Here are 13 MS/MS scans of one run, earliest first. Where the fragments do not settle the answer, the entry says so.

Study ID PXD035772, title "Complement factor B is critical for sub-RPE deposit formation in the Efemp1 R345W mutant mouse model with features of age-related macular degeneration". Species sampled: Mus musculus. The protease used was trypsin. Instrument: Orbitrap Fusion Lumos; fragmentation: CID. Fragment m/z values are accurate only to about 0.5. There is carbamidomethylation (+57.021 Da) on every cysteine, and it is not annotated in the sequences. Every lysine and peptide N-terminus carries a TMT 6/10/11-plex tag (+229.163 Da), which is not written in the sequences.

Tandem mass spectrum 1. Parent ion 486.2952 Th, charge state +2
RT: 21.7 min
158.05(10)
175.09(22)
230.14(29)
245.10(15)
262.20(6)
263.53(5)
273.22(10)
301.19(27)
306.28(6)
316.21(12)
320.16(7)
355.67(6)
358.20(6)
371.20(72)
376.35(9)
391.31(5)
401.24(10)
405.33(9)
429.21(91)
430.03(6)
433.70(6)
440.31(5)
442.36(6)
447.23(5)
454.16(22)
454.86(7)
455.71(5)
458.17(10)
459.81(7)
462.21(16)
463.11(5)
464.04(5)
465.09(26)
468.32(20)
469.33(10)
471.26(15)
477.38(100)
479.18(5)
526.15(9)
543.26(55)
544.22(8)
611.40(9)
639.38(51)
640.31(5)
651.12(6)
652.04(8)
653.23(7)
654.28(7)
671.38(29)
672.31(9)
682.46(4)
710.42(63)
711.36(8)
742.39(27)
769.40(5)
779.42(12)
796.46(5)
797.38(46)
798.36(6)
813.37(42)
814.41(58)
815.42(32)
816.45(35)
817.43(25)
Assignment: AQPLASR
Chance of being right: 0.85
Lower-ranked matches: none close
Peaks accounted for:
158.05(10) y1-NH3+
175.09(22) y1+
230.14(29) ?
245.10(15) y2-NH3+
262.20(6) y2+
263.53(5) ?
273.22(10) a1+
301.19(27) b1+
306.28(6) ?
316.21(12) y3-NH3+
320.16(7) ?
355.67(6) ?
358.20(6) ?
371.20(72) ?
376.35(9) ?
391.31(5) ?
401.24(10) a2+
405.33(9) ?
429.21(91) b2+
430.03(6) b2+ M+1
433.70(6) ?
440.31(5) ?
442.36(6) ?
447.23(5) ?
454.16(22) ?
454.86(7) ?
455.71(5) ?
458.17(10) ?
459.81(7) ?
462.21(16) ?
463.11(5) ?
464.04(5) ?
465.09(26) ?
468.32(20) ?
469.33(10) ?
471.26(15) ?
477.38(100) precursor-H2O++
479.18(5) ?
526.15(9) b3+
543.26(55) y5+
544.22(8) y5+ M+1
611.40(9) a4+
639.38(51) b4+
640.31(5) b4+ M+1
651.12(6) ?
652.04(8) ?
653.23(7) ?
654.28(7) ?
671.38(29) y6+
672.31(9) y6+ M+1
682.46(4) a5+
710.42(63) b5+
711.36(8) b5+ M+1
742.39(27) ?
769.40(5) ?
779.42(12) b6-H2O+
796.46(5) ?
797.38(46) b6+
798.36(6) b6+ M+1
813.37(42) ?
814.41(58) ?
815.42(32) ?
816.45(35) ?
817.43(25) ?

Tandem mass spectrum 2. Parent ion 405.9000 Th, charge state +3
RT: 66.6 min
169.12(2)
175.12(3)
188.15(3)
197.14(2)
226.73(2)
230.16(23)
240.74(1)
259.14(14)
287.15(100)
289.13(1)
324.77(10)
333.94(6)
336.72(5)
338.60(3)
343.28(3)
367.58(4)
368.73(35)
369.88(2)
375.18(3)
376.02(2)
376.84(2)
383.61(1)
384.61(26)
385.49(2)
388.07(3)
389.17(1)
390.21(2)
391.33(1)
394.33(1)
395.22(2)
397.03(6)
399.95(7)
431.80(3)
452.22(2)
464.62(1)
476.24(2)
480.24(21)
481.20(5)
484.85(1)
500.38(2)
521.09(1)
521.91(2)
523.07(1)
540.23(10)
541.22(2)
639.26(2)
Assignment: no reliable match

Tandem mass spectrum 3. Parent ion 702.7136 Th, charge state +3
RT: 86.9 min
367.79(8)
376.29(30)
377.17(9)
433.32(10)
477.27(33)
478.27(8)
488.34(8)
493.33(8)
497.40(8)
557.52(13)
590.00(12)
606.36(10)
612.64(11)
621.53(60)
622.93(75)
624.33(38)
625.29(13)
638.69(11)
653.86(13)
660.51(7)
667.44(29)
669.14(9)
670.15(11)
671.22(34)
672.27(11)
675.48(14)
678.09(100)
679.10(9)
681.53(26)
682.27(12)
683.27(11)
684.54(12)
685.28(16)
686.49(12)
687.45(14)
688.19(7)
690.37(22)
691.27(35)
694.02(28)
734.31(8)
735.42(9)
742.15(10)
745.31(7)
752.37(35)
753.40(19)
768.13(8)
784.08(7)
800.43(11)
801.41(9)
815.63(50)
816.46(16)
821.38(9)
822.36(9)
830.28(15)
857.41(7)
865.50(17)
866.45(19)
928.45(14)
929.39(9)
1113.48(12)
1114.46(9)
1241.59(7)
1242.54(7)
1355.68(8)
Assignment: AQLEEQGQQLQM(+15.99)TK
Chance of being right: 0.99
Lower-ranked matches: none close
Organism: Mus musculus
Peaks accounted for:
367.79(8) ?
376.29(30) y1+
377.17(9) y1+ M+1
433.32(10) y5++
477.27(33) y2+
478.27(8) y2+ M+1
488.34(8) y6-H2O++
493.33(8) b7++
497.40(8) y6++
557.52(13) b8++
590.00(12) y8++
606.36(10) y3-H2O+
612.64(11) ?
621.53(60) b9++
622.93(75) ?
624.33(38) y3+
625.29(13) y3+ M+1
638.69(11) ?
653.86(13) y9++
660.51(7) ?
667.44(29) ?
669.14(9) ?
670.15(11) ?
671.22(34) b4+
672.27(11) b4+ M+1
675.48(14) ?
678.09(100) b10++
679.10(9) ?
681.53(26) ?
682.27(12) ?
683.27(11) ?
684.54(12) ?
685.28(16) ?
686.49(12) ?
687.45(14) ?
688.19(7) ?
690.37(22) ?
691.27(35) ?
694.02(28) ?
734.31(8) ?
735.42(9) ?
742.15(10) b11++
745.31(7) ?
752.37(35) y4+
753.40(19) y4+ M+1
768.13(8) ?
784.08(7) ?
800.43(11) b5+
801.41(9) ?
815.63(50) b12++
816.46(16) ?
821.38(9) ?
822.36(9) ?
830.28(15) ?
857.41(7) ?
865.50(17) y5+
866.45(19) ?
928.45(14) b6+
929.39(9) b6+ M+1
1113.48(12) b8+
1114.46(9) b8+ M+1
1241.59(7) b9+
1242.54(7) ?
1355.68(8) ?

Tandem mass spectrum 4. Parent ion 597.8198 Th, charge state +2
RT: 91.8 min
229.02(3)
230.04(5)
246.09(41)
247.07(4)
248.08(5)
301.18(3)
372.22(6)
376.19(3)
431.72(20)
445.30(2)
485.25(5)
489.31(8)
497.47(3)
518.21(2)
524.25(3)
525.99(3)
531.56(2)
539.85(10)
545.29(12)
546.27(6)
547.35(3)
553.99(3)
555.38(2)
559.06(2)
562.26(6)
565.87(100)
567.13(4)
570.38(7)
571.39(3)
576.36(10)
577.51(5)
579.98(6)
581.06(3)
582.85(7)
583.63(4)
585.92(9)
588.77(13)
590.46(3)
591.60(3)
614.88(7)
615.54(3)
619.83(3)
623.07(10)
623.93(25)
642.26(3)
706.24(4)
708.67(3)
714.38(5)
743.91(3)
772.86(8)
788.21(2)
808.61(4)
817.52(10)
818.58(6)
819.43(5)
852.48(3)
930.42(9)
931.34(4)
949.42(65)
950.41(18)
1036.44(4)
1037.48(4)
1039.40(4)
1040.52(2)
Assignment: no confident match

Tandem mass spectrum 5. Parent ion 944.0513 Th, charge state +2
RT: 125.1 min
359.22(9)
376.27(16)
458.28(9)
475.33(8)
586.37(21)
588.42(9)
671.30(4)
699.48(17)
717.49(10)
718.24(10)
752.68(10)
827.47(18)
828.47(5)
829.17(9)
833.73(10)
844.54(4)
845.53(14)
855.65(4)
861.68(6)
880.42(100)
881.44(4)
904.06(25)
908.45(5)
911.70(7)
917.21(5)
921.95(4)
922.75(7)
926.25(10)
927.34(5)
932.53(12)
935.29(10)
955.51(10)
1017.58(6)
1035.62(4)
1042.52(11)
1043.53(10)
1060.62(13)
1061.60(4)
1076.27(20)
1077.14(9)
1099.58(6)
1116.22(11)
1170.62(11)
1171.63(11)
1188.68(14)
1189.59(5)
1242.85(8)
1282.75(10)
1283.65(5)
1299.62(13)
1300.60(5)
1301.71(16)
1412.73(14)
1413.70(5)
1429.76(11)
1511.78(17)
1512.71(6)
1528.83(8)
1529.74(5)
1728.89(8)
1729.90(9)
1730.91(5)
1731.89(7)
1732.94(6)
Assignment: EVQLQQSGAELVK
Chance of being right: 0.99
Lower-ranked matches: none close
Peaks accounted for:
359.22(9) b1+
376.27(16) y1+
458.28(9) b2+
475.33(8) y2+
586.37(21) b3+
588.42(9) y3+
671.30(4) a4+
699.48(17) b4+ or y4-H2O+
717.49(10) y4+
718.24(10) ?
752.68(10) ?
827.47(18) b5+
828.47(5) ?
829.17(9) ?
833.73(10) ?
844.54(4) ?
845.53(14) y6+
855.65(4) ?
861.68(6) ?
880.42(100) ?
881.44(4) ?
904.06(25) ?
908.45(5) ?
911.70(7) ?
917.21(5) ?
921.95(4) ?
922.75(7) ?
926.25(10) ?
927.34(5) ?
932.53(12) y7+
935.29(10) precursor-H2O++
955.51(10) b6+
1017.58(6) ?
1035.62(4) ?
1042.52(11) b7+
1043.53(10) ?
1060.62(13) y8+
1061.60(4) y8+ M+1
1076.27(20) ?
1077.14(9) ?
1099.58(6) b8+
1116.22(11) ?
1170.62(11) b9+
1171.63(11) y9-NH3+
1188.68(14) y9+
1189.59(5) y9+ M+1
1242.85(8) ?
1282.75(10) ?
1283.65(5) ?
1299.62(13) b10+
1300.60(5) b10+ M+1
1301.71(16) y10+
1412.73(14) b11+
1413.70(5) b11+ M+1
1429.76(11) y11+
1511.78(17) b12+
1512.71(6) b12+ M+1
1528.83(8) y12+
1529.74(5) y12+ M+1
1728.89(8) ?
1729.90(9) ?
1730.91(5) ?
1731.89(7) ?
1732.94(6) ?

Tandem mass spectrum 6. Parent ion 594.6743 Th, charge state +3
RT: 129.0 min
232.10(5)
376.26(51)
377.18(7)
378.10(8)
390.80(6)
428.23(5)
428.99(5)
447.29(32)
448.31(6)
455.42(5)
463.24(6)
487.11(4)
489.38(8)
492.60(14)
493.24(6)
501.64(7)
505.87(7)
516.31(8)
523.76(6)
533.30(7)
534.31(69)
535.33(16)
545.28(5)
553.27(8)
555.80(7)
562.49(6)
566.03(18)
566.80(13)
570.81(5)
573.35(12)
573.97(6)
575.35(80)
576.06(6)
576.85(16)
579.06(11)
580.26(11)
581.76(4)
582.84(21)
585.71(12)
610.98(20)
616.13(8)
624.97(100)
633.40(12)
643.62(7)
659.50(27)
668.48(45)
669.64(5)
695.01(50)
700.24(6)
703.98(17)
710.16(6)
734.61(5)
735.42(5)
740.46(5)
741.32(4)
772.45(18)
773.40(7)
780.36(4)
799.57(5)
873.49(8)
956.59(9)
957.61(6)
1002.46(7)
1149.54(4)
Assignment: LTSQITEM(+15.99)VSAK
Chance of being right: 0.99
Lower-ranked matches: none close
Organism: Mus musculus
Peaks accounted for:
232.10(5) ?
376.26(51) y1+
377.18(7) y1+ M+1
378.10(8) ?
390.80(6) y5++
428.23(5) b6-H2O++
428.99(5) ?
447.29(32) y2+
448.31(6) y2+ M+1
455.42(5) y6++
463.24(6) ?
487.11(4) ?
489.38(8) ?
492.60(14) ?
493.24(6) ?
501.64(7) ?
505.87(7) y7++
516.31(8) y3-H2O+
523.76(6) ?
533.30(7) ?
534.31(69) y3+
535.33(16) y3+ M+1
545.28(5) ?
553.27(8) ?
555.80(7) ?
562.49(6) y8++
566.03(18) ?
566.80(13) ?
570.81(5) ?
573.35(12) ?
573.97(6) ?
575.35(80) b8++
576.06(6) ?
576.85(16) ?
579.06(11) ?
580.26(11) ?
581.76(4) ?
582.84(21) ?
585.71(12) ?
610.98(20) ?
616.13(8) ?
624.97(100) b9++
633.40(12) y4+
643.62(7) ?
659.50(27) b10-H2O++ or b4+
668.48(45) b10++
669.64(5) ?
695.01(50) b11-H2O++
700.24(6) ?
703.98(17) b11++
710.16(6) ?
734.61(5) ?
735.42(5) ?
740.46(5) ?
741.32(4) ?
772.45(18) b5+
773.40(7) b5+ M+1
780.36(4) y5+
799.57(5) ?
873.49(8) b6+
956.59(9) ?
957.61(6) ?
1002.46(7) b7+
1149.54(4) b8+

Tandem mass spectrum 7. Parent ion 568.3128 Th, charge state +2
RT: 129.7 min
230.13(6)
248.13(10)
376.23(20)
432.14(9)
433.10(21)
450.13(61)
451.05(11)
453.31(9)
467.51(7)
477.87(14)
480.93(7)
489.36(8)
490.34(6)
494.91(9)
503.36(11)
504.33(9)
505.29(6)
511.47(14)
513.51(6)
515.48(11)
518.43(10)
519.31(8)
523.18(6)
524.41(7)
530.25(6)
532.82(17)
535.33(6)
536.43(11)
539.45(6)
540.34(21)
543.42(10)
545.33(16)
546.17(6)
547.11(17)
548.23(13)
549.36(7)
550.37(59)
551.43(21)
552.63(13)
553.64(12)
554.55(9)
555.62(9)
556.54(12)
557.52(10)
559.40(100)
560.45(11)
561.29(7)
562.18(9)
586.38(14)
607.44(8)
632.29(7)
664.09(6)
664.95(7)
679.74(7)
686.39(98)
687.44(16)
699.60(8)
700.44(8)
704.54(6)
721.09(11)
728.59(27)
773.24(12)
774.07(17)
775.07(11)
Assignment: unidentified

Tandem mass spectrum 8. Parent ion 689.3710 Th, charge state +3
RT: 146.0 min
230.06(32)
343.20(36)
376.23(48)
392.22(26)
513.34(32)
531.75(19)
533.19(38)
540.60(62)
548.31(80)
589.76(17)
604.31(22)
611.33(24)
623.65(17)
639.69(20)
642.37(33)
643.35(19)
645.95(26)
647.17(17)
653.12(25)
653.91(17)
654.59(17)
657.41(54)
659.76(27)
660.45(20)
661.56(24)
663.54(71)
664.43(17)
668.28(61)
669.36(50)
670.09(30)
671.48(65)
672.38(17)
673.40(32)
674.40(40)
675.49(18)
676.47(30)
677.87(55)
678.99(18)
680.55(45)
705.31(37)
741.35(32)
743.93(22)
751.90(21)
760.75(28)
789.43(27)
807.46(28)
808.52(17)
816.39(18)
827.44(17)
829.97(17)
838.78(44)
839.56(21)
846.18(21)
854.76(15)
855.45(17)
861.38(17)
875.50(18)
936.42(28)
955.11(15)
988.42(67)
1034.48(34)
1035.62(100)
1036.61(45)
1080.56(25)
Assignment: ETFSLEQNFVEHK
Chance of being right: 0.90
Lower-ranked matches: none close
Organism: Mus musculus
Peaks accounted for:
230.06(32) ?
343.20(36) ?
376.23(48) y1+
392.22(26) ?
513.34(32) y2+
531.75(19) ?
533.19(38) b7++
540.60(62) ?
548.31(80) ?
589.76(17) b8++
604.31(22) ?
611.33(24) ?
623.65(17) ?
639.69(20) ?
642.37(33) y3+
643.35(19) ?
645.95(26) ?
647.17(17) ?
653.12(25) ?
653.91(17) ?
654.59(17) ?
657.41(54) ?
659.76(27) ?
660.45(20) ?
661.56(24) ?
663.54(71) b9++
664.43(17) ?
668.28(61) ?
669.36(50) ?
670.09(30) ?
671.48(65) ?
672.38(17) ?
673.40(32) ?
674.40(40) ?
675.49(18) ?
676.47(30) ?
677.87(55) ?
678.99(18) ?
680.55(45) ?
705.31(37) ?
741.35(32) y4+
743.93(22) ?
751.90(21) ?
760.75(28) ?
789.43(27) b5-H2O+
807.46(28) b5+
808.52(17) b5+ M+1
816.39(18) ?
827.44(17) ?
829.97(17) ?
838.78(44) ?
839.56(21) ?
846.18(21) b12++
854.76(15) y12++
855.45(17) ?
861.38(17) ?
875.50(18) ?
936.42(28) b6+
955.11(15) ?
988.42(67) ?
1034.48(34) ?
1035.62(100) ?
1036.61(45) ?
1080.56(25) ?

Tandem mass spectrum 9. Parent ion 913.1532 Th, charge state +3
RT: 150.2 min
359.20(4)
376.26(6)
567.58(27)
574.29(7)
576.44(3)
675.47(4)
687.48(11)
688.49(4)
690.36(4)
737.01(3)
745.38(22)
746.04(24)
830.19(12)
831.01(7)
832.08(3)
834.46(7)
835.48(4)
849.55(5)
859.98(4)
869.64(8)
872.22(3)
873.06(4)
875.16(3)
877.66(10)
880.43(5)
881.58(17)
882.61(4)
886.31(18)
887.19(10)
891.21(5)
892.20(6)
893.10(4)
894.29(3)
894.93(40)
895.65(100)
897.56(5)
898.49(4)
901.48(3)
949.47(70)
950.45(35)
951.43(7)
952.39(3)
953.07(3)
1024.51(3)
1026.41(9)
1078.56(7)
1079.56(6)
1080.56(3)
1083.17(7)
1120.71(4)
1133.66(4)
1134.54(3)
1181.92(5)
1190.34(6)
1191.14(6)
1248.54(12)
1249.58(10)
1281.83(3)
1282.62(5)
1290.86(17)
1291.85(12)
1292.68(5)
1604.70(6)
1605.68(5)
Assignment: ESQLFDPSDLQDTSNRVTVK
Chance of being right: 0.99
Lower-ranked matches: none close
Organism: Mus musculus
Peaks accounted for:
359.20(4) ?
376.26(6) y1+
567.58(27) y8++
574.29(7) b3+
576.44(3) y3+
675.47(4) y4+
687.48(11) b4+
688.49(4) b4+ M+1
690.36(4) ?
737.01(3) ?
745.38(22) y11++ or b11++
746.04(24) ?
830.19(12) ?
831.01(7) ?
832.08(3) ?
834.46(7) b5+
835.48(4) b5+ M+1
849.55(5) ?
859.98(4) ?
869.64(8) ?
872.22(3) ?
873.06(4) ?
875.16(3) ?
877.66(10) ?
880.43(5) ?
881.58(17) ?
882.61(4) ?
886.31(18) y14-H2O++ or y14-NH3++
887.19(10) ?
891.21(5) ?
892.20(6) ?
893.10(4) ?
894.29(3) ?
894.93(40) y14++
895.65(100) ?
897.56(5) ?
898.49(4) ?
901.48(3) ?
949.47(70) b6+
950.45(35) b6+ M+1
951.43(7) ?
952.39(3) ?
953.07(3) ?
1024.51(3) ?
1026.41(9) y16++
1078.56(7) ?
1079.56(6) ?
1080.56(3) ?
1083.17(7) ?
1120.71(4) ?
1133.66(4) ?
1134.54(3) ?
1181.92(5) ?
1190.34(6) y19++
1191.14(6) ?
1248.54(12) b9+
1249.58(10) b9+ M+1
1281.83(3) ?
1282.62(5) ?
1290.86(17) ?
1291.85(12) ?
1292.68(5) ?
1604.70(6) b12+
1605.68(5) b12+ M+1

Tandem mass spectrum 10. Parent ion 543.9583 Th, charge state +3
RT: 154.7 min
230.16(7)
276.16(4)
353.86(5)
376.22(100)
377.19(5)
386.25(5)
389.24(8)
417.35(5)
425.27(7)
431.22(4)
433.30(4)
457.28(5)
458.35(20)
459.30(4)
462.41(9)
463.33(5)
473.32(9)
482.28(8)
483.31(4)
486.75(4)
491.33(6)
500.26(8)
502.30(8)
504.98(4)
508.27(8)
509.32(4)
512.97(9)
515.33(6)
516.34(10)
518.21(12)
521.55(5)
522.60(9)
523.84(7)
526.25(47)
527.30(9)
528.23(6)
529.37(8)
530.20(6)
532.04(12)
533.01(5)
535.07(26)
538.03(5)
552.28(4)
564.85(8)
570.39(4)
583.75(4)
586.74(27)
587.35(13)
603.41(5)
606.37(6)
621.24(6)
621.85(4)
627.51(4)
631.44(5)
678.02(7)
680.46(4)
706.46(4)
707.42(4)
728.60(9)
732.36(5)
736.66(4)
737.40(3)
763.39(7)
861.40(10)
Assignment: GFTATCGGFLITR
Chance of being right: 0.90
Lower-ranked matches: none close
Organism: Mus musculus
Peaks accounted for:
230.16(7) ?
276.16(4) y2+
353.86(5) ?
376.22(100) ?
377.19(5) ?
386.25(5) ?
389.24(8) y3+
417.35(5) ?
425.27(7) ?
431.22(4) ?
433.30(4) ?
457.28(5) ?
458.35(20) ?
459.30(4) ?
462.41(9) y8++
463.33(5) ?
473.32(9) ?
482.28(8) b8-H2O++
483.31(4) ?
486.75(4) ?
491.33(6) ?
500.26(8) ?
502.30(8) y4+
504.98(4) ?
508.27(8) ?
509.32(4) ?
512.97(9) y9++
515.33(6) ?
516.34(10) ?
518.21(12) ?
521.55(5) ?
522.60(9) ?
523.84(7) ?
526.25(47) ?
527.30(9) ?
528.23(6) ?
529.37(8) ?
530.20(6) ?
532.04(12) ?
533.01(5) ?
535.07(26) b3+
538.03(5) ?
552.28(4) ?
564.85(8) b9++
570.39(4) ?
583.75(4) ?
586.74(27) ?
587.35(13) ?
603.41(5) ?
606.37(6) b4+
621.24(6) ?
621.85(4) ?
627.51(4) ?
631.44(5) ?
678.02(7) ?
680.46(4) ?
706.46(4) y6+
707.42(4) b5+
728.60(9) b12++
732.36(5) ?
736.66(4) ?
737.40(3) ?
763.39(7) y7+
861.40(10) ?

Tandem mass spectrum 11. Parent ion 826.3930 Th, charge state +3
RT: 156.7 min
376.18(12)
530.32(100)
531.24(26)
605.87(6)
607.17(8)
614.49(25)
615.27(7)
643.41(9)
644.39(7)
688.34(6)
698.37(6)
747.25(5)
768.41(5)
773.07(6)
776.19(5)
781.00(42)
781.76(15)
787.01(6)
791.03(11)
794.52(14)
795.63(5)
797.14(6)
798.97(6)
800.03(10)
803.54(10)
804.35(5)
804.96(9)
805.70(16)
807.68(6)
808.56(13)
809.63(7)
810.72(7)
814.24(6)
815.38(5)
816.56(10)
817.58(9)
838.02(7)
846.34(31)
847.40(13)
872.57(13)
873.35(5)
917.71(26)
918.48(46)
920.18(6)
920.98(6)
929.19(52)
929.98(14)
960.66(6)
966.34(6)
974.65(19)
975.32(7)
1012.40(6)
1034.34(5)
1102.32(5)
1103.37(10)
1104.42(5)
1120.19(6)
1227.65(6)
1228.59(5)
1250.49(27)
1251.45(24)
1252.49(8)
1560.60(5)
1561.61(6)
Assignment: DPCDEPCFPNVNCIPGK
Chance of being right: 0.99
Lower-ranked matches: none close
Organism: Mus musculus
Peaks accounted for:
376.18(12) y1+
530.32(100) y3+
531.24(26) y3+ M+1
605.87(6) ?
607.17(8) ?
614.49(25) y9++
615.27(7) ?
643.41(9) y4+
644.39(7) ?
688.34(6) ?
698.37(6) ?
747.25(5) ?
768.41(5) ?
773.07(6) ?
776.19(5) ?
781.00(42) b11++
781.76(15) ?
787.01(6) ?
791.03(11) ?
794.52(14) ?
795.63(5) ?
797.14(6) ?
798.97(6) ?
800.03(10) ?
803.54(10) y5+
804.35(5) y5+ M+1
804.96(9) ?
805.70(16) ?
807.68(6) ?
808.56(13) ?
809.63(7) ?
810.72(7) ?
814.24(6) ?
815.38(5) ?
816.56(10) y12++
817.58(9) ?
838.02(7) b12++
846.34(31) b5+
847.40(13) b5+ M+1
872.57(13) ?
873.35(5) ?
917.71(26) y6+ or b13++
918.48(46) ?
920.18(6) ?
920.98(6) ?
929.19(52) ?
929.98(14) ?
960.66(6) ?
966.34(6) ?
974.65(19) b14++
975.32(7) ?
1012.40(6) ?
1034.34(5) ?
1102.32(5) ?
1103.37(10) b7+
1104.42(5) b7+ M+1
1120.19(6) ?
1227.65(6) y9+
1228.59(5) y9+ M+1
1250.49(27) b8+
1251.45(24) b8+ M+1
1252.49(8) ?
1560.60(5) b11+
1561.61(6) b11+ M+1

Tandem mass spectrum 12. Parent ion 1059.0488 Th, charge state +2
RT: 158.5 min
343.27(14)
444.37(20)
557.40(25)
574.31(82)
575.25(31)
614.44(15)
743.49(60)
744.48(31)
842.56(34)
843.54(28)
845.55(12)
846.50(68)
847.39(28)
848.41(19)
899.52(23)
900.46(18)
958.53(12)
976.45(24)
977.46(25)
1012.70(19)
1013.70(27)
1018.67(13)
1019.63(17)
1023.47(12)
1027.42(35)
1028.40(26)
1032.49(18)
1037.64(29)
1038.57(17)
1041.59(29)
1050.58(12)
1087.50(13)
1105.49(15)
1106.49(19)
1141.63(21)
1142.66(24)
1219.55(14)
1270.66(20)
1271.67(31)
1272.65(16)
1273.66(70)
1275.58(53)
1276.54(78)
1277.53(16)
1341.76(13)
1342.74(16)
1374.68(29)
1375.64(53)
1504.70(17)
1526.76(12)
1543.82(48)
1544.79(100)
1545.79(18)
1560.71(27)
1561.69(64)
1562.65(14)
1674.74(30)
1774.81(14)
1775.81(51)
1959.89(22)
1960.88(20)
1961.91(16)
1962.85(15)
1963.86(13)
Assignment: LTLGEVGLEEASDTGSGPR
Chance of being right: 0.99
Lower-ranked matches: none close
Organism: Mus musculus
Peaks accounted for:
343.27(14) b1+
444.37(20) b2+
557.40(25) b3+
574.31(82) y6+
575.25(31) y6+ M+1
614.44(15) b4+
743.49(60) b5+
744.48(31) b5+ M+1
842.56(34) b6+
843.54(28) ?
845.55(12) ?
846.50(68) ?
847.39(28) y9+
848.41(19) y9+ M+1
899.52(23) b7+
900.46(18) ?
958.53(12) y10-H2O+
976.45(24) y10+
977.46(25) ?
1012.70(19) b8+
1013.70(27) ?
1018.67(13) ?
1019.63(17) ?
1023.47(12) ?
1027.42(35) ?
1028.40(26) ?
1032.49(18) ?
1037.64(29) ?
1038.57(17) ?
1041.59(29) ?
1050.58(12) ?
1087.50(13) y11-H2O+
1105.49(15) y11+
1106.49(19) ?
1141.63(21) b9+
1142.66(24) ?
1219.55(14) ?
1270.66(20) b10+
1271.67(31) ?
1272.65(16) ?
1273.66(70) ?
1275.58(53) y13+
1276.54(78) ?
1277.53(16) ?
1341.76(13) b11+
1342.74(16) ?
1374.68(29) y14+
1375.64(53) ?
1504.70(17) ?
1526.76(12) ?
1543.82(48) b13+
1544.79(100) ?
1545.79(18) ?
1560.71(27) y16+
1561.69(64) ?
1562.65(14) ?
1674.74(30) ?
1774.81(14) y18+
1775.81(51) ?
1959.89(22) ?
1960.88(20) ?
1961.91(16) ?
1962.85(15) ?
1963.86(13) ?

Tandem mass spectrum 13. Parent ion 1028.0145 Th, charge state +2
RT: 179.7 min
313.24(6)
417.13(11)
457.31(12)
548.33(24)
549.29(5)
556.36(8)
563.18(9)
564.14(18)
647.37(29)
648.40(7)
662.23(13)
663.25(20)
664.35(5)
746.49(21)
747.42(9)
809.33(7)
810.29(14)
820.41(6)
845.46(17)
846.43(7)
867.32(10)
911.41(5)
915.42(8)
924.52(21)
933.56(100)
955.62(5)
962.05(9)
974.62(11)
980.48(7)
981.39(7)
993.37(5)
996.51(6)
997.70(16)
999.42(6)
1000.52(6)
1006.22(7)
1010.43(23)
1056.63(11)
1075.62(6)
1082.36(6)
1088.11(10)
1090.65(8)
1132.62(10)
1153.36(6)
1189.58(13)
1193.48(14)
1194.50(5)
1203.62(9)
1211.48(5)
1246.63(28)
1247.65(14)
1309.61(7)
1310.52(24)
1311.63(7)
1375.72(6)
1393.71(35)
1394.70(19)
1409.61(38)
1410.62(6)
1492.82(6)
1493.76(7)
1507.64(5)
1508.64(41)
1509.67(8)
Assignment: none found